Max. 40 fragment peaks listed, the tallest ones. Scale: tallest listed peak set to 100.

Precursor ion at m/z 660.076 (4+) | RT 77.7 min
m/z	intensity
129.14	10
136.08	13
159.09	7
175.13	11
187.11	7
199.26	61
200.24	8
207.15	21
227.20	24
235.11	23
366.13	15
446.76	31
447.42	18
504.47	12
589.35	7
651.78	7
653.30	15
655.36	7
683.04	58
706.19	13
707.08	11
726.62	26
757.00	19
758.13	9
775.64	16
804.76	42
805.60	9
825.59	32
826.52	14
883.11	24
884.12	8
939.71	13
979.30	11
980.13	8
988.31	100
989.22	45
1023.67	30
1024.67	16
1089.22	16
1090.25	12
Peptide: LLSFMAPIDHTAMSDDARTELFR (confidence 0.99)
Modifications: none; Formula: C115H181N31O36S2; Theoretical neutral mass: 2636.2727 Da; Explained intensity: 64%; From protein: Protein AATF (Aatf, Q9JKX4); Observed mass: 2636.275 Da; Residues whose order the peaks leave open: T11-D15, A17-F22
Peak identities:
y1: 175.13
a2: 199.26
b2: 227.20
y7++: 446.76
y8++: 504.47
y15+++: 589.35
y18+++: 683.04
y12++ or b13-H2O++: 706.19
y19+++: 726.62
y13++: 757.00
y20+++: 775.64
y21+++: 804.76
y14++: 825.59
y15++: 883.11
y16++: 939.71
y17++: 988.31
y18++: 1023.67
y19++: 1089.22

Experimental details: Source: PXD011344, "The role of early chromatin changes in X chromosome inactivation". Organism: Mus musculus. The sample: strain: TX1072 female embryonic stem cell line or derived clone; material: embryonic stem cell nuclear extract; extract: anti-FLAG immunoprecipitation, on-bead digest. Protein cleavage by trypsin. Note that the data were acquired on Orbitrap Fusion with HCD fragmentation. The fragment scans are low resolution (about ±0.5 m/z).